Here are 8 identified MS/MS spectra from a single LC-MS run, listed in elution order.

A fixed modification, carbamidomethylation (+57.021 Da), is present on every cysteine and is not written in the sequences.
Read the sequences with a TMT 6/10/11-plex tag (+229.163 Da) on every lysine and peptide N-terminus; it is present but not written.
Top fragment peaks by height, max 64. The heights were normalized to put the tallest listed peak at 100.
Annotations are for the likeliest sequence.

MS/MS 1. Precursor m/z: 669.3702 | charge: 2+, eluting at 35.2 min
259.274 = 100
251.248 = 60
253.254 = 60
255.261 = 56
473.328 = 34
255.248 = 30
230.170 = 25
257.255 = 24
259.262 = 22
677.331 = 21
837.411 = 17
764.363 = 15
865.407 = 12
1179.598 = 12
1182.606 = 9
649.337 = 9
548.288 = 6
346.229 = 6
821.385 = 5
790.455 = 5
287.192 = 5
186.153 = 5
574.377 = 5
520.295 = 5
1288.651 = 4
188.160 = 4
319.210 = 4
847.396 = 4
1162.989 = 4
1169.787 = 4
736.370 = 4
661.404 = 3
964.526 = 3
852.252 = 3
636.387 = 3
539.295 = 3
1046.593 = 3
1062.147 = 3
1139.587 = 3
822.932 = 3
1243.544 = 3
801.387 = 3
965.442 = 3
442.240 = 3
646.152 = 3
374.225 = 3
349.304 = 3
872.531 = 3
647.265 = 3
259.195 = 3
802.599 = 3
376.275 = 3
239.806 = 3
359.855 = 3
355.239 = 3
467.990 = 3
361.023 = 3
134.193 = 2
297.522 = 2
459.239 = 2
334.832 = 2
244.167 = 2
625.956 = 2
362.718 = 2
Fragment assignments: 376.275 (y(1)+ +K); 473.328 (y(2)+ +P); 574.377 (y(3)+ +T); 661.404 (y(4)+ +S); 790.455 (y(5)+ +E); 964.526 (y(7)+ +SS); 287.192 (b(1)+ +G); 374.225 (b(2)+ +S); 548.288 (b(4)+ +SS); 677.331 (b(5)+ +E); 764.363 (b(6)+ +S); 865.407 (b(7)+ +T); 847.396 (b(7)-H2O+); 259.195 (a(1)+); 346.229 (a(2)+); 520.295 (a(4)+); 649.337 (a(5)+); 736.370 (a(6)+); 837.411 (a(7)+); 230.170 (cleaved tag)
First choice: GSSSESTPK
Assignment confidence: 99%

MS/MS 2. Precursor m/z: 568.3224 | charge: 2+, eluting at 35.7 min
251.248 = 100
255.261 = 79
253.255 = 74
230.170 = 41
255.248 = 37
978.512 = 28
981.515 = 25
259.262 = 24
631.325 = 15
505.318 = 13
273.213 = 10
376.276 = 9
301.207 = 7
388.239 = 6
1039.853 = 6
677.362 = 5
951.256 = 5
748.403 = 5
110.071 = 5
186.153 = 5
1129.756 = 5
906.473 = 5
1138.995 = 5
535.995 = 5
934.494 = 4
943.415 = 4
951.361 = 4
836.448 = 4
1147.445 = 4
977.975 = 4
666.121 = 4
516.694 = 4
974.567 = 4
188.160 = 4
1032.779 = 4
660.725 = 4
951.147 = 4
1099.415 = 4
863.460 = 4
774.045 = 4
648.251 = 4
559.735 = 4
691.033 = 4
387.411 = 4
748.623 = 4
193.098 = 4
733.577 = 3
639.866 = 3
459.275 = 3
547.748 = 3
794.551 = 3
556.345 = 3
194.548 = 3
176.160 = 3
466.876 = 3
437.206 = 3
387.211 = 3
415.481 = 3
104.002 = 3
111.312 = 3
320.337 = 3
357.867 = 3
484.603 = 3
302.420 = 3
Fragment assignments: 376.276 (y(1)+ +K); 505.318 (y(2)+ +E); 677.362 (y(4)+ +GD); 748.403 (y(5)+ +A); 301.207 (b(1)+ +A); 388.239 (b(2)+ +S); 459.275 (b(3)+ +A); 631.325 (b(5)+ +GD); 273.213 (a(1)+); 230.170 (cleaved tag)
First choice: ASAGDEK
Assignment confidence: 90%

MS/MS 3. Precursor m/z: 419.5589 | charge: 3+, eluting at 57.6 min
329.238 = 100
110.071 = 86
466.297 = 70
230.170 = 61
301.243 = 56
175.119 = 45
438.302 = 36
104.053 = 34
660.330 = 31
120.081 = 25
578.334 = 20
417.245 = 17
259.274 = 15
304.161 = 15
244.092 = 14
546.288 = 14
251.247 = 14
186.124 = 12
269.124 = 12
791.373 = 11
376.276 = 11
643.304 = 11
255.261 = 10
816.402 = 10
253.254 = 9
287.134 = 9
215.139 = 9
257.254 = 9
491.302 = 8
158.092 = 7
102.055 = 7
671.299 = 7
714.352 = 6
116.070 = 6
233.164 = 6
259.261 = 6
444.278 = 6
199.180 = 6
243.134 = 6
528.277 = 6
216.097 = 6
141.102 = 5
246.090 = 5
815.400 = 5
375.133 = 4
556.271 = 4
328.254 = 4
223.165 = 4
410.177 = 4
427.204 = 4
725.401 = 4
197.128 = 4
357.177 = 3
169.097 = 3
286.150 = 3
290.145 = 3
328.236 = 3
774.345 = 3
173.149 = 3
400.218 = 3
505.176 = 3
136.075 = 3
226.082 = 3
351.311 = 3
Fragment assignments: 175.119 (y(1)+ +R); 304.161 (y(2)+ +E); 417.245 (y(3)+ +L); 546.288 (y(4)+ +E); 660.330 (y(5)+ +N); 791.373 (y(6)+ +M); 329.238 (b(1)+ +V); 466.297 (b(2)+ +H); 158.092 (y(1)-NH3+); 286.150 (y(2)-H2O+); 287.134 (y(2)-NH3+); 400.218 (y(3)-NH3+); 528.277 (y(4)-H2O+); 643.304 (y(5)-NH3+); 774.345 (y(6)-NH3+); 301.243 (a(1)+); 438.302 (a(2)+); 215.139 (internal EL-CO); 216.097 (internal NE-CO); 226.082 (internal NE-H2O); 243.134 (internal EL); 244.092 (internal NE); 246.090 (internal MN); 357.177 (internal NEL); 375.133 (internal MNE); 102.055 (immonium E); 104.053 (immonium M); 110.071 (immonium H); 230.170 (cleaved tag)
First choice: VHMNELER
Assignment confidence: 99%

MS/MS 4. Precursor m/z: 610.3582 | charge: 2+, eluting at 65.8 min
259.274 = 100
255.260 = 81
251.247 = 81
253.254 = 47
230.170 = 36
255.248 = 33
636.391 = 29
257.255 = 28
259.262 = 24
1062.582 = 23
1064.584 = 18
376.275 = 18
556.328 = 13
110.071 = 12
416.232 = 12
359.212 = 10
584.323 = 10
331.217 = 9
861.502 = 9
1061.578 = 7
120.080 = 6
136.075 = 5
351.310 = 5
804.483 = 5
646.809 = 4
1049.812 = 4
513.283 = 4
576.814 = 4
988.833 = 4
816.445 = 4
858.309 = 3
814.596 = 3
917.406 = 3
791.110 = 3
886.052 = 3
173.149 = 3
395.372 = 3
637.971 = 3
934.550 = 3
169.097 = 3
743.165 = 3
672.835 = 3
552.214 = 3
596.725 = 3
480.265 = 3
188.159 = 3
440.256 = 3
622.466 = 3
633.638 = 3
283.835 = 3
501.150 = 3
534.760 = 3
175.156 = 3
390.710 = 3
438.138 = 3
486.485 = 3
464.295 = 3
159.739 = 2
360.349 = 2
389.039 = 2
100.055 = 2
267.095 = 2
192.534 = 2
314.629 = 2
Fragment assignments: 376.275 (y(1)+ +K); 636.391 (y(3)+ +PY); 804.483 (y(5)+ +PA); 861.502 (y(6)+ +G); 359.212 (b(1)+ +E); 416.232 (b(2)+ +G); 513.283 (b(3)+ +P); 584.323 (b(4)+ +A); 331.217 (a(1)+); 556.328 (a(4)+); 136.075 (immonium Y); 230.170 (cleaved tag)
First choice: EGPAPYK
Assignment confidence: 90%

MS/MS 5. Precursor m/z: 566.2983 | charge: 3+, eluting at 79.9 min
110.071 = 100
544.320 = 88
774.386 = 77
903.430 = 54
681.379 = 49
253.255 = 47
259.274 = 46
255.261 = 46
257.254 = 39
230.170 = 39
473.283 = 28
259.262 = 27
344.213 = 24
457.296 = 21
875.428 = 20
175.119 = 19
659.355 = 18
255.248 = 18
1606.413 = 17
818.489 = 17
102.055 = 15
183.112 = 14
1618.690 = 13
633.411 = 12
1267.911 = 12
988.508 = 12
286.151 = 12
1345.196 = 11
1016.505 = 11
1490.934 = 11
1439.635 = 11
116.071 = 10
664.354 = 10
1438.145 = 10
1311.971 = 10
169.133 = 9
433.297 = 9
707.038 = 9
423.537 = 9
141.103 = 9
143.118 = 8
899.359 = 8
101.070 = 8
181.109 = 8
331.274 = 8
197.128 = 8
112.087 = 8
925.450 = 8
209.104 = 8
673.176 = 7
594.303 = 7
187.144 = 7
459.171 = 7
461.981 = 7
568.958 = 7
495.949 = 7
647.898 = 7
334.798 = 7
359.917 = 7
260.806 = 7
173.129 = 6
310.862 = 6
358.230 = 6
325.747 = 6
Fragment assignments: 175.119 (y(1)+ +R); 473.283 (y(4)+ +GLQ); 681.379 (y(6)+ +HA); 344.213 (b(1)+ +N); 457.296 (b(2)+ +L); 659.355 (b(4)+ +SD); 774.386 (b(5)+ +D); 903.430 (b(6)+ +E); 1016.505 (b(7)+ +I); 286.151 (y(2)-NH3+); 664.354 (y(6)-NH3+); 875.428 (a(6)+); 988.508 (a(7)+); 181.109 (internal HA-CO); 209.104 (internal HA); 101.070 (immonium Q); 102.055 (immonium E); 110.071 (immonium H); 112.087 (immonium R-NH3); 230.170 (cleaved tag)
First choice: NLSDDEIHAGLQR
Assignment confidence: 99%

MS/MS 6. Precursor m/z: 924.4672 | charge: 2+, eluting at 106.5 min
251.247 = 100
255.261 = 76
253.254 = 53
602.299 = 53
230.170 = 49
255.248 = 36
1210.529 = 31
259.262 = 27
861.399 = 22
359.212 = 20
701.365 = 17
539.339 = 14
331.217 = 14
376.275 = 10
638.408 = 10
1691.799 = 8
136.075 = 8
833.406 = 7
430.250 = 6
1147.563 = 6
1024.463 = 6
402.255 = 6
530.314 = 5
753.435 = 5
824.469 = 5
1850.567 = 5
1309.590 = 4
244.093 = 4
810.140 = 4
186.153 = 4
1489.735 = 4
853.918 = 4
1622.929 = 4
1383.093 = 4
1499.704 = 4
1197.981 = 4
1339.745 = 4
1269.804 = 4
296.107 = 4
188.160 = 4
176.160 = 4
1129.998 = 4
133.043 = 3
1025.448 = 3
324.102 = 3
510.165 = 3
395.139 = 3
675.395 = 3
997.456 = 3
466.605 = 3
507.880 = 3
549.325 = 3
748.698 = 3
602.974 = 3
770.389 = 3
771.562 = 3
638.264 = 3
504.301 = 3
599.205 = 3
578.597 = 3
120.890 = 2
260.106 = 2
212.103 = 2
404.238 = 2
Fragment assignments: 376.275 (y(1)+ +K); 539.339 (y(2)+ +Y); 638.408 (y(3)+ +V); 753.435 (y(4)+ +D); 824.469 (y(5)+ +A); 1147.563 (y(7)+ +CY); 1489.735 (y(11)+); 359.212 (b(1)+ +E); 430.250 (b(2)+ +A); 602.299 (b(4)+ +GD); 701.365 (b(5)+ +V); 861.399 (b(6)+ +C); 1024.463 (b(7)+ +Y); 1210.529 (b(9)+ +AD); 1309.590 (b(10)+ +V); 331.217 (a(1)+); 402.255 (a(2)+); 833.406 (a(6)+); 244.093 (internal AGD); 395.139 (internal CYA); 510.165 (internal CYAD); 133.043 (immonium C(cam)); 136.075 (immonium Y); 230.170 (cleaved tag)
First choice: EAGDVCYADVYK
Assignment confidence: 99%

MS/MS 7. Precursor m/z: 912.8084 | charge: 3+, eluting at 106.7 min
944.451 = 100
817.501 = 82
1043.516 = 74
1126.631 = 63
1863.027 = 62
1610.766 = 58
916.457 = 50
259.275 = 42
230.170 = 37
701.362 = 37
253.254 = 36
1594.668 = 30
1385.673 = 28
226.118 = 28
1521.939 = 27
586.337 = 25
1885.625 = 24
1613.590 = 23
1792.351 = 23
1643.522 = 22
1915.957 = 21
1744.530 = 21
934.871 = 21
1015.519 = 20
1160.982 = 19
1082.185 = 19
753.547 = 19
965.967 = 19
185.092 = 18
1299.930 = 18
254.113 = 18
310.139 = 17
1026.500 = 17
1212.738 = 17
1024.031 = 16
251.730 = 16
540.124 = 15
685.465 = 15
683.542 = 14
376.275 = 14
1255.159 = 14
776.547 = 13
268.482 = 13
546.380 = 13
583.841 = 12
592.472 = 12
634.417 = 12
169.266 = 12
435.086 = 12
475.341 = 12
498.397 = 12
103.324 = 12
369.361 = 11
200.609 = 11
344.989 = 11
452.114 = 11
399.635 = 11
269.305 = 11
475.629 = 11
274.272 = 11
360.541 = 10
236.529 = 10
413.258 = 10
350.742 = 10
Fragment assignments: 376.275 (y(1)+ +K); 475.341 (y(2)+ +V); 546.380 (y(3)+ +A); 817.501 (y(6)+ +PSS); 1126.631 (y(9)+ +PPD); 586.337 (b(3)+ +EVQ); 701.362 (b(4)+ +D); 944.451 (b(6)+ +NE); 1043.516 (b(7)+ +V); 1385.673 (b(11)+); 1610.766 (b(13)+ +PQ); 1026.500 (b(7)-NH3+); 916.457 (a(6)+); 1015.519 (a(7)+); 310.139 (internal PPD); 230.170 (cleaved tag)
First choice: EVQDNEVPSSAPQPPDPSSAVK
Assignment confidence: 90%

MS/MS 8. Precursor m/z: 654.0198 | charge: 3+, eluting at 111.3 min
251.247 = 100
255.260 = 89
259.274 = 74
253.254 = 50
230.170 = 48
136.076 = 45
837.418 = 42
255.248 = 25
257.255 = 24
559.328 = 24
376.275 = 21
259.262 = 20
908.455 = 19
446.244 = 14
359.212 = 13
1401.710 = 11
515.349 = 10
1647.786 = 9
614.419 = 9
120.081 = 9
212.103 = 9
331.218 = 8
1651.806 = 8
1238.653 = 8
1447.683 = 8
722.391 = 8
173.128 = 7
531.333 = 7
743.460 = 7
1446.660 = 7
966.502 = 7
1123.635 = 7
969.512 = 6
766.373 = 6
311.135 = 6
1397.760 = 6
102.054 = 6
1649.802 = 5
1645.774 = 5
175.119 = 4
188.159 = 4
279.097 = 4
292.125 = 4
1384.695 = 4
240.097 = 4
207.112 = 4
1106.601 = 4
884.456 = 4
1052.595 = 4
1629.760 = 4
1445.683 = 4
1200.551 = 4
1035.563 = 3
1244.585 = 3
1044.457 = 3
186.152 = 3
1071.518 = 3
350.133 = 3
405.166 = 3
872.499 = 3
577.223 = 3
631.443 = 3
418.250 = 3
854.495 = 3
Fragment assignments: 376.275 (y(1)+ +K); 631.443 (y(3)+ +VR); 1052.595 (y(6)+ +YEE); 1123.635 (y(7)+ +A); 1238.653 (y(8)+ +D); 1401.710 (y(9)+ +Y); 359.212 (b(1)+ +E); 446.244 (b(2)+ +S); 559.328 (b(3)+ +I); 722.391 (b(4)+ +Y); 837.418 (b(5)+ +D); 908.455 (b(6)+ +A); 1071.518 (b(7)+ +Y); 1200.551 (b(8)+ +E); 515.349 (y(2)-NH3+); 614.419 (y(3)-NH3+); 743.460 (y(4)-NH3+); 872.499 (y(5)-NH3+); 1035.563 (y(6)-NH3+); 1106.601 (y(7)-NH3+); 1384.695 (y(9)-NH3+); 331.218 (a(1)+); 418.250 (a(2)+); 531.333 (a(3)+); 350.133 (internal YDA); 102.054 (immonium E); 136.076 (immonium Y); 230.170 (cleaved tag)
First choice: ESIYDAYEEVRK
Assignment confidence: 99%

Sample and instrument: Derived from Mytilus galloprovincialis. Mediterranean mussels were challenged with waterborne Vibrio splendidus for 24 hours and hemolymph proteomes were compared with unchallenged controls. Hemocytes and serum were analysed separately, each as a TMT 10-plex of 5 control and 5 infected pools, fractionated into 8 high-pH fractions. Conditions of this sample: run type: fraction series; material: hemocytes; tmt mix: 5 control and 5 Vibrio splendidus infected pools; fraction: high pH fraction 3. The proteins were cleaved with trypsin. The mass spectrometer used for acquisition was LTQ Orbitrap Elite.